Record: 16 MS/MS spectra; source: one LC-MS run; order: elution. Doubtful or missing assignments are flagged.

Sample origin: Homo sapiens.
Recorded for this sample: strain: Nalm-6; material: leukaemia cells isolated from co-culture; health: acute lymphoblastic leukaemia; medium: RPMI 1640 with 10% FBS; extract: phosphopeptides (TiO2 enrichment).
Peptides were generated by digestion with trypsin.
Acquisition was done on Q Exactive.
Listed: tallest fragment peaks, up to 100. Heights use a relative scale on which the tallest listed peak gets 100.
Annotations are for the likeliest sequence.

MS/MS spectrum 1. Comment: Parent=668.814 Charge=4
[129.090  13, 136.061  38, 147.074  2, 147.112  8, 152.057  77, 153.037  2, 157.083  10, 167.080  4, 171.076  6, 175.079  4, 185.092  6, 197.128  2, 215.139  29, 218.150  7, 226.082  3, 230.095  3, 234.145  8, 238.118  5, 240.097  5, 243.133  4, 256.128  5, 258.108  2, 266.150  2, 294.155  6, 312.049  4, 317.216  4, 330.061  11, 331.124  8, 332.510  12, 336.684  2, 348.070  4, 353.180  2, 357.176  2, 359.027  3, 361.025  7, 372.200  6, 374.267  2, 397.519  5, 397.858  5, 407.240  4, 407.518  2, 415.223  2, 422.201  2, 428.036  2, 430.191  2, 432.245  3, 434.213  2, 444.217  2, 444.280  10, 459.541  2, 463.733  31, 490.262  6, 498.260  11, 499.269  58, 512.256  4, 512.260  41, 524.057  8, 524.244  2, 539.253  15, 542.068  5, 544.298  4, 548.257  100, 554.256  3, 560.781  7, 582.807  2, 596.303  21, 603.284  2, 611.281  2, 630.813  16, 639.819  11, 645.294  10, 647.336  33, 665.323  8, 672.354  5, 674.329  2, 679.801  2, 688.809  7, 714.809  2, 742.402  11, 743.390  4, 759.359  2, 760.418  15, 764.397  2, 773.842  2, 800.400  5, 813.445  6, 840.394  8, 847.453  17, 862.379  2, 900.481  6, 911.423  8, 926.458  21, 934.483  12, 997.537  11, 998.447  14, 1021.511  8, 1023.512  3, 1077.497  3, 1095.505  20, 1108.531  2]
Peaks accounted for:
147.112,y1 +K
218.150,y2 +A
317.216,y3 +V
432.245,y4 +D
647.336,y6 +TN
760.418,y7 +L
847.453,y8 +S
934.483,y9 +S
1021.511,y10 +S
294.155,b3 +GVH
407.240,b4 +I
544.298,b5 +H
672.354,b6 +Q
336.684,b6^2
743.390,b7 +A
372.200,b7^2
645.294,b13^2
688.809,b14^2 +S
459.541,b14^3
742.402,y7-H2O
926.458,b10-H3PO4
463.733,b10-H3PO4^2
1023.512,b11-H3PO4
512.260,b11-H3PO4^2
560.781,b12-H3PO4^2
596.303,b13-H3PO4^2
639.819,b14-H3PO4^2
679.801,b14-H2O^2
773.842,b16-H2O^2
238.118,internal PAS-H2O
256.128,internal PAS
266.150,internal PPA
331.124,internal TND
353.180,internal PPAS
430.191,internal TNDV
Peptide: GVHIHQAGGS(ph)PPASSTSSSSLTNDVAK
Confidence: very high

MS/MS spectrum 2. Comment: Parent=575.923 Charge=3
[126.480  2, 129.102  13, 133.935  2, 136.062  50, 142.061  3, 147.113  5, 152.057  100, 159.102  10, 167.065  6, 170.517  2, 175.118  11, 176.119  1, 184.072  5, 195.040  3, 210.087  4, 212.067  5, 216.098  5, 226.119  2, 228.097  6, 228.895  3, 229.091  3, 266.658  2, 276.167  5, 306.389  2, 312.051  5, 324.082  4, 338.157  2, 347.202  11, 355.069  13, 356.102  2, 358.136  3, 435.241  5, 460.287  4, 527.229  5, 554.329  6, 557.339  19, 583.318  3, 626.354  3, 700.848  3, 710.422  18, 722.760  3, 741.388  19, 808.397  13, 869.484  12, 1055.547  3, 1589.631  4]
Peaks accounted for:
175.118,y1 +R
276.167,y2 +T
347.202,y3 +A
460.287,y4 +L
557.339,y5 +P
229.091,b2 +NN
358.136,b3 +E
626.354,y6-H3PO4
741.388,y7-H3PO4
869.484,y8-H3PO4
435.241,y8-H3PO4^2
1055.547,y9-H3PO4
212.067,b2-NH3
Peptide: NNESQWKDS(ph)PLATR
Confidence: very high

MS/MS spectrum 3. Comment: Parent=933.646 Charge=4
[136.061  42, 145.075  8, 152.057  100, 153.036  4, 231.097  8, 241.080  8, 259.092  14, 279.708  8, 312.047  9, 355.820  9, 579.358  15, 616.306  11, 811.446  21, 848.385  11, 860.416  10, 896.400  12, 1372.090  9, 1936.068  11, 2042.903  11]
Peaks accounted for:
579.358,y5
860.416,y15^2
259.092,b2 +EE
811.446,y15-H3PO4^2
241.080,b2-H2O
231.097,a2
Peptide: EELNGAMEHTNSNESDSS(ph)PGRS(ph)PMQAVHPVHVK
Confidence: very low
Alternative assignments: EELNGAMEHTNSNES(ph)DSSPGRS(ph)PMQAVHPVHVK (very low); EELNGAMEHTNS(ph)NESDSSPGRS(ph)PMQAVHPVHVK (very low)
Same sequence; the site is what is uncertain.

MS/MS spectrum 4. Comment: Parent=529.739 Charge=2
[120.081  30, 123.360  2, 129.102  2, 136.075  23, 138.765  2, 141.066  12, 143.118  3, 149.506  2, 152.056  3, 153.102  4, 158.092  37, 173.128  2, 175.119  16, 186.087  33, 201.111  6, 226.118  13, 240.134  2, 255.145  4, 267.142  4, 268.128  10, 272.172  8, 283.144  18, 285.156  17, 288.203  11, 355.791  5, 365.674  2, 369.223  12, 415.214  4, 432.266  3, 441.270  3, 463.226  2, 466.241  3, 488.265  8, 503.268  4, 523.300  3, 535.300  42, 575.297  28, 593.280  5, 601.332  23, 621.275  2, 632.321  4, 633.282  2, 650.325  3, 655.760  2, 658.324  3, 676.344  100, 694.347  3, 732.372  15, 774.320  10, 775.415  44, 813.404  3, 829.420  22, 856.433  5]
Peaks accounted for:
175.119,y1 +R
288.203,y2 +I
774.320,y6
186.087,b2 +NA
285.156,b3 +V
488.265,y4-H3PO4
575.297,y5-H3PO4
676.344,y6-H3PO4
775.415,y7-H3PO4
267.142,b3-H2O
268.128,b3-NH3
158.092,a2
Peptide: NAVTSMS(ph)IR
Confidence: high
Alternative assignments: NAVTS(ph)MSIR (very low)
Same sequence; the site is what is uncertain.

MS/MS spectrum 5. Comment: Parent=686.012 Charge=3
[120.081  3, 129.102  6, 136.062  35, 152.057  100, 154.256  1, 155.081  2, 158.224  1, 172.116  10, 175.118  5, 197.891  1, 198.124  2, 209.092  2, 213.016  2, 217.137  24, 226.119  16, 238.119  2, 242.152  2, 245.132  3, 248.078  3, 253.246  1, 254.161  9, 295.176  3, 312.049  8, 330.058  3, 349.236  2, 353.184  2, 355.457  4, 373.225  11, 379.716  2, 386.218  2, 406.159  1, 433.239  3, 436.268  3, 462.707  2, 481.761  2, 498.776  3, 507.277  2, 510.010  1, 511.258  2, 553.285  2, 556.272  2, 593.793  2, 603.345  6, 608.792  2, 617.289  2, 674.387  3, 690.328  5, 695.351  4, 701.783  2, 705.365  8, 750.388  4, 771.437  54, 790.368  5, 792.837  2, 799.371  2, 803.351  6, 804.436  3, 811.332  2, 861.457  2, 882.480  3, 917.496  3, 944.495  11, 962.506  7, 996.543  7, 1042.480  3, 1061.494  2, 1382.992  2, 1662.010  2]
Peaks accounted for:
433.239,y5
603.345,y7 +GL
674.387,y8 +A
771.437,y9 +P
386.218,y9^2
996.543,y11 +PQ
498.776,y11^2
254.161,b2 +RP
803.351,b7
129.102,y1-H2O
882.480,y10-NH3
349.236,b3-H2O
175.118,b3-H2O^2
436.268,b4-H3PO4
705.365,b7-H3PO4
353.184,b7-H3PO4^2
804.436,b8-H3PO4
861.457,b9-H3PO4
962.506,b10-H3PO4
1042.480,b10-H2O
481.761,b10-H3PO4^2
226.119,internal PAG
242.152,internal AGL
Peptide: RPLS(ph)GPDVGTPQPAGLASGAK
Confidence: very high

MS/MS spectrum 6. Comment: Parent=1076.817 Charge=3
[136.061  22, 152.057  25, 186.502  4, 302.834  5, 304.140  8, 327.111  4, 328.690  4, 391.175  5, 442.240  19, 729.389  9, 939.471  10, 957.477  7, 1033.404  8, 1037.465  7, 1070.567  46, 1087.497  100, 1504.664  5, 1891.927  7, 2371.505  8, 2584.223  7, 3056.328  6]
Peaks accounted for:
442.240,y4
729.389,y7 +STV
1070.567,y10 +PML
1087.497,y21^2
304.140,b3-H3PO4
391.175,b4-H3PO4
957.477,b10-H3PO4
1037.465,b10-H2O
Peptide: S(ph)PHSPSPIATPPSQSSSC(cam)SDAPMLSTVHSAK
Confidence: very low
Alternative assignments: SPHS(ph)PSPIATPPSQSSSC(cam)SDAPMLSTVHSAK (very low); SPHSPS(ph)PIATPPSQSSSC(cam)SDAPMLSTVHSAK (very low)
Same sequence; the site is what is uncertain.

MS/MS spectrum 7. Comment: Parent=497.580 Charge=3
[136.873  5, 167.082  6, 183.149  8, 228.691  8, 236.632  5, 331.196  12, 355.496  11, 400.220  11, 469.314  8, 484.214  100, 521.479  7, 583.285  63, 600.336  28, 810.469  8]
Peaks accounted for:
331.196,y3 +PSK
484.214,b4
583.285,b5 +V
400.220,y4-H3PO4
600.336,y6-H3PO4
810.469,y8-H3PO4
Peptide: RPDDVPLSLS(ph)PSK
Confidence: moderate
Alternative assignments: RPDDVPLS(ph)LSPSK (very low)
Same sequence; the site is what is uncertain.

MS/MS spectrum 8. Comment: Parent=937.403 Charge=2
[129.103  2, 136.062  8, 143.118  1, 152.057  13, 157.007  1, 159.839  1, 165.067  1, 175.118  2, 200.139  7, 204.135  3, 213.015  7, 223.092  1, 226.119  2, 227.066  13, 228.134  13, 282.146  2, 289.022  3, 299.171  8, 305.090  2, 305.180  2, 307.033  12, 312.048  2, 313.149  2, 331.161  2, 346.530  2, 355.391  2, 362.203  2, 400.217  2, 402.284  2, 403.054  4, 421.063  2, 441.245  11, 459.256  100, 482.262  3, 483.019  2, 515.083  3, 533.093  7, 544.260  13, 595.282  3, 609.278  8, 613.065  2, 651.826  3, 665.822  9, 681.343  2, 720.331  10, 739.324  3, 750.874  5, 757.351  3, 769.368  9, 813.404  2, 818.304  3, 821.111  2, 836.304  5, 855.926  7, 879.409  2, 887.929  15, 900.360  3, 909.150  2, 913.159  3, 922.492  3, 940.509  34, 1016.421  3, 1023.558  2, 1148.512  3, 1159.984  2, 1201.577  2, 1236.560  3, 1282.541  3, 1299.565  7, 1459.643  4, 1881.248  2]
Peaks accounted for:
204.135,y2 +GK
305.180,y3 +T
362.203,y4 +G
459.256,y5 +P
940.509,y10
1236.560,y12 +DT(ph)
228.134,b2 +NL
299.171,b3 +A
400.217,b4 +T
129.103,y1-H2O
441.245,y5-H2O
922.492,y10-H2O
1023.558,y11-H3PO4
739.324,y15-H3PO4^2
282.146,b3-NH3
200.139,a2
313.149,internal PGTG
482.262,internal PPSTV
Peptide: NLATS(ph)ADT(ph)PPSTVPGTGK
Confidence: high
Alternative assignments: NLAT(ph)SADT(ph)PPSTVPGTGK (very low)
Same sequence; the site is what is uncertain.

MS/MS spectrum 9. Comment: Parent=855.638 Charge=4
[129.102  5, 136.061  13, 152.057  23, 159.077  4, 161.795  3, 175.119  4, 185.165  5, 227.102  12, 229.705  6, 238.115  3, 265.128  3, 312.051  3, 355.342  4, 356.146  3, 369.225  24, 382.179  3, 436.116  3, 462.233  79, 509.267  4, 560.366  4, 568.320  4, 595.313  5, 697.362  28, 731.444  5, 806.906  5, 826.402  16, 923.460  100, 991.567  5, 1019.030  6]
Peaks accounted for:
175.119,y1 +R
369.225,y3 +PP
568.320,y5 +AQ
697.362,y6 +E
826.402,y7 +E
923.460,y8 +P
462.233,y8^2
159.077,b2 +GT
227.102,internal EP
356.146,internal PEE
Peptide: GTEPS(ph)PGGTPQPSRPVS(ph)PAGPPEGVPEEAQPPR
Confidence: very low
Alternative assignments: GTEPSPGGT(ph)PQPSRPVS(ph)PAGPPEGVPEEAQPPR (very low); GTEPS(ph)PGGT(ph)PQPSRPVSPAGPPEGVPEEAQPPR (very low); GTEPS(ph)PGGTPQPS(ph)RPVSPAGPPEGVPEEAQPPR (very low)
Same sequence; the site is what is uncertain.

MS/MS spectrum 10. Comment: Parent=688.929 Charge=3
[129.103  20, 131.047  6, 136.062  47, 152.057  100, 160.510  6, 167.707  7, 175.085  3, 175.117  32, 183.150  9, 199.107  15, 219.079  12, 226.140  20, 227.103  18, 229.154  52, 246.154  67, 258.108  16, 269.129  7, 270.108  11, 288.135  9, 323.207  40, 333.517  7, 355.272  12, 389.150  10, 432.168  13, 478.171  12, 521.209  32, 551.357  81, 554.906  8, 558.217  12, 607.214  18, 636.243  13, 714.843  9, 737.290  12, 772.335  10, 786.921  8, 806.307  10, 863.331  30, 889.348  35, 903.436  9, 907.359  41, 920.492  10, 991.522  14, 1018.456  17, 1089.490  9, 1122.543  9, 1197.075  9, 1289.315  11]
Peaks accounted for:
175.117,y1 +R
246.154,y2 +A
521.209,y4 +C(cam)D
636.243,y5 +D
737.290,y6 +T
219.079,b2 +MS
478.171,b4 +MQ
607.214,b5 +E
806.307,y7-H3PO4
907.359,y8-H3PO4
Peptide: MSMQELNPETS(ph)TDC(cam)DAR
Confidence: high
Alternative assignments: MSMQELNPET(ph)STDC(cam)DAR (very low); MSMQELNPETST(ph)DC(cam)DAR (very low)
Same sequence; the site is what is uncertain.

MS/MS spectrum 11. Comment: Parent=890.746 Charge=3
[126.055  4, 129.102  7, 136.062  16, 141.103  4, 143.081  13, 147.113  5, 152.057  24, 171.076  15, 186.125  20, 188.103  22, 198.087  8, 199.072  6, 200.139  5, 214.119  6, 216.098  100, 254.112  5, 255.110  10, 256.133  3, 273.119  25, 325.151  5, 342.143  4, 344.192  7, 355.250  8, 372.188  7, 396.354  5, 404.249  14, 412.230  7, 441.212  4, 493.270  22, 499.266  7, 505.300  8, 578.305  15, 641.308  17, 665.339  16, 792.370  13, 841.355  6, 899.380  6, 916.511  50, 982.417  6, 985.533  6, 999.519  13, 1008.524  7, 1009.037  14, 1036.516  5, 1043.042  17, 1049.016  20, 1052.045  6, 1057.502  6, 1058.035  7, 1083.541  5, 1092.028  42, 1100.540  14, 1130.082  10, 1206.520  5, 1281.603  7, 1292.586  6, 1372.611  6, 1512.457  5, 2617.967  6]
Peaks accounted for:
147.113,y1 +K
404.249,y4 +SGL
505.300,y5 +T
916.511,y9
1281.603,y12 +PTS(ph)
641.308,y12^2
216.098,b2 +NT
273.119,b3 +G
372.188,b4 +V
129.102,y1-H2O
985.533,y10-H3PO4
493.270,y10-H3PO4^2
198.087,b2-H2O
199.072,b2-NH3
255.110,b3-H2O
441.212,b5-H2O
1036.516,b11-H3PO4
188.103,a2
344.192,a4
412.230,internal PASR
Peptide: NTGVSPASRPS(ph)PGTPTS(ph)PSNLTSGLK
Confidence: low
Alternative assignments: NTGVS(ph)PASRPSPGTPTS(ph)PSNLTSGLK (very low); NTGVSPAS(ph)RPSPGTPTS(ph)PSNLTSGLK (very low); NTGVSPASRPSPGT(ph)PTS(ph)PSNLTSGLK (very low)
Same sequence; the site is what is uncertain.

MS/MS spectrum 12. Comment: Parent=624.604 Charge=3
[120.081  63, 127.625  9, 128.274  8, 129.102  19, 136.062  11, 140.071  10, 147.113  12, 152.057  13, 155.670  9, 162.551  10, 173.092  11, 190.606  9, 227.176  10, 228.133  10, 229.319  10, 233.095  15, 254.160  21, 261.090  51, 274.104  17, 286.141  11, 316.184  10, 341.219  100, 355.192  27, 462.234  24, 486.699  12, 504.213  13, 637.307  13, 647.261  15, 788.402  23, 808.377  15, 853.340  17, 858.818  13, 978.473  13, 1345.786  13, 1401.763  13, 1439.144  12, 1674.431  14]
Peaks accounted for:
147.113,y1 +K
341.219,y3 +PP
853.340,y7
261.090,b2 +ME
129.102,y1-H2O
504.213,y9-H2O^2
233.095,a2
274.104,internal GDT
286.141,internal IGD
Peptide: MEIGDTLSTAEESS(ph)PPK
Confidence: low
Alternative assignments: MEIGDTLSTAEES(ph)SPPK (very low)
Same sequence; the site is what is uncertain.

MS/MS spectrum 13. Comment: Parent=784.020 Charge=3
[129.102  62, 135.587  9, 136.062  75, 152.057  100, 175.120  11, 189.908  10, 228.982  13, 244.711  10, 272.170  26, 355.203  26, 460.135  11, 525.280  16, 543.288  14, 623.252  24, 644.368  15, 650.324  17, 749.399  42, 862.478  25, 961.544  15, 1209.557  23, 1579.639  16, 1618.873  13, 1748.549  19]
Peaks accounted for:
175.120,y1 +R
272.170,y2 +P
623.252,y5 +PSS(ph)
650.324,b6
749.399,b7 +V
862.478,b8 +I
961.544,b9 +V
525.280,y5-H3PO4
Peptide: RPPSPDVIVLS(ph)DNEQPSS(ph)PR
Confidence: moderate
Alternative assignments: RPPSPDVIVLS(ph)DNEQPS(ph)SPR (very low)
Same sequence; the site is what is uncertain.

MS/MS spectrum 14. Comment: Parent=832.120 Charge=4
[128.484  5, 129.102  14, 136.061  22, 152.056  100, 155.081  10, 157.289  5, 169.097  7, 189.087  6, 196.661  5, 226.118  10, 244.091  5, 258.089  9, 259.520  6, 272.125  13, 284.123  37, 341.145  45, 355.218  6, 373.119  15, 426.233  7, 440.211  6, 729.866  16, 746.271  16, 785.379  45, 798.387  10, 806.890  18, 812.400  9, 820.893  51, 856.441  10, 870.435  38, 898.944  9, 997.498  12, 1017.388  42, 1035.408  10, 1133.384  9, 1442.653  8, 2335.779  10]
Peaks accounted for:
1133.384,y10
997.498,b9
785.379,b14^2
820.893,b15^2 +A
870.435,b16^2 +V
898.944,b17^2 +G
189.087,y2-H3PO4
1035.408,y10-H3PO4
812.400,b15-NH3^2
226.118,internal GPA
284.123,internal PAD
341.145,internal GPAD
373.119,internal PC(cam)D
Peptide: KYTELPHGAISEDQAVGPADIPC(cam)DSTGQTST(ph)
Confidence: very low
Alternative assignments: KYTELPHGAISEDQAVGPADIPC(cam)DS(ph)TGQTST (very low); KYTELPHGAISEDQAVGPADIPC(cam)DSTGQTS(ph)T (very low); KYTELPHGAISEDQAVGPADIPC(cam)DSTGQT(ph)ST (very low)
Same sequence; the site is what is uncertain.

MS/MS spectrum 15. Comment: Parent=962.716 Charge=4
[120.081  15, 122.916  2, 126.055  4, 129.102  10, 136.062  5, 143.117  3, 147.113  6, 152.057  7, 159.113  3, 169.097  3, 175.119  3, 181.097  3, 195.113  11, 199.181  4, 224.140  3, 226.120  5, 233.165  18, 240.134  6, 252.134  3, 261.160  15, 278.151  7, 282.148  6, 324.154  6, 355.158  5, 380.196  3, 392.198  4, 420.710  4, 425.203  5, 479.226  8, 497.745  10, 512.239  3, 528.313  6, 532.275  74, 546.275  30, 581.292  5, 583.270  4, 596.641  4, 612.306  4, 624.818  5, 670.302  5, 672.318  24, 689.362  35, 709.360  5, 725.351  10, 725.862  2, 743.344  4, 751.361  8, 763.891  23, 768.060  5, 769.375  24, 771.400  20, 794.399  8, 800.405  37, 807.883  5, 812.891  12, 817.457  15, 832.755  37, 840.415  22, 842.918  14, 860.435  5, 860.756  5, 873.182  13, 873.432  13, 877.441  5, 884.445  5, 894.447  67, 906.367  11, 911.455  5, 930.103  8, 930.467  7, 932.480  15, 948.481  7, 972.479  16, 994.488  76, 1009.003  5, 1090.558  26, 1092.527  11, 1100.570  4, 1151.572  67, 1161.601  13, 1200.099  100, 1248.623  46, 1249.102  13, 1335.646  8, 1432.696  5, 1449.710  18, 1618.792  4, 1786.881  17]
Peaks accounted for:
147.113,y1 +K
278.151,y2 +M
392.198,y3 +N
479.226,y4 +S
689.362,y6 +PL
817.457,y7 +K
932.480,y8 +D
1090.558,y10 +SA
1161.601,y11 +A
581.292,y11^2
1248.623,y12 +S
624.818,y12^2
1335.646,y13 +S
1449.710,y14 +N
725.351,y14^2
894.447,y18^2
596.641,y18^3
1009.003,y21^2 +ASA
1151.572,y24^2 +PST
768.060,y24^3
1200.099,y25^2 +P
800.405,y25^3
832.755,y26^3 +P
261.160,b2 +IF
930.467,b9
1100.570,b11 +VA
129.102,y1-H2O
1432.696,y14-NH3
233.165,a2
169.097,internal AP
195.113,internal PP
240.134,internal APA
282.148,internal PPS
324.154,internal PPE
425.203,internal PPET
512.239,internal PPETS
583.270,internal PPETSA
120.081,Imm-F
Peptide: IFPPETSASVAAT(ph)PPPSTASAPAAVNSSASADKPLSNMK
Confidence: moderate
Alternative assignments: IFPPETS(ph)ASVAATPPPSTASAPAAVNSSASADKPLSNMK (very low)
Same sequence; the site is what is uncertain.

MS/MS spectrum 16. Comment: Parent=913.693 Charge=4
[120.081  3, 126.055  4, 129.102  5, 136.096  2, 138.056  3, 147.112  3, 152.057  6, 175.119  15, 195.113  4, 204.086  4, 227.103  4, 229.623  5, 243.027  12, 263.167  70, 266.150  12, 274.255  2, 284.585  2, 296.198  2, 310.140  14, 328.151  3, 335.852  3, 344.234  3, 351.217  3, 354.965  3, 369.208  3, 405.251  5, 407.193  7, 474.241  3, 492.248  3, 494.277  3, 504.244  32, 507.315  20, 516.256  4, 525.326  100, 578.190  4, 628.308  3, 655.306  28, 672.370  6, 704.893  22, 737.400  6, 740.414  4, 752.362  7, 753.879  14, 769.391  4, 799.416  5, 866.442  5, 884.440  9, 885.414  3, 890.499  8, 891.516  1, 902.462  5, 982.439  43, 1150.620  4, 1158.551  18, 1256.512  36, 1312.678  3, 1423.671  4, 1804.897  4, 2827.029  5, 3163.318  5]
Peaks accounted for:
175.119,y1 +R
525.326,y4 +PPR
263.167,y4^2
737.400,y6 +PD
369.208,y6^2
753.879,y13^2
799.416,y22^3
1256.512,b11
507.315,y4-H2O
704.893,y13-H3PO4^2
740.414,y14-H3PO4^2
120.081,b2-H2O^2
655.306,b6-H3PO4
328.151,b6-H3PO4^2
752.362,b7-H3PO4
1158.551,b11-H3PO4
628.308,b12-H3PO4^2
1423.671,b14-H3PO4
195.113,internal PP
227.103,internal PE
266.150,internal PPA
310.140,internal PPD
351.217,internal PPR
405.251,internal PPPL
407.193,internal PPPD
492.248,internal PPAPE
504.244,internal PPPPD
578.190,internal PST(ph)PD
Peptide: KQDAET(ph)PPPPDPPAPETLLAPPPLPST(ph)PDPPRR
Confidence: moderate
Alternative assignments: KQDAET(ph)PPPPDPPAPETLLAPPPLPS(ph)TPDPPRR (very low)
Same sequence; the site is what is uncertain.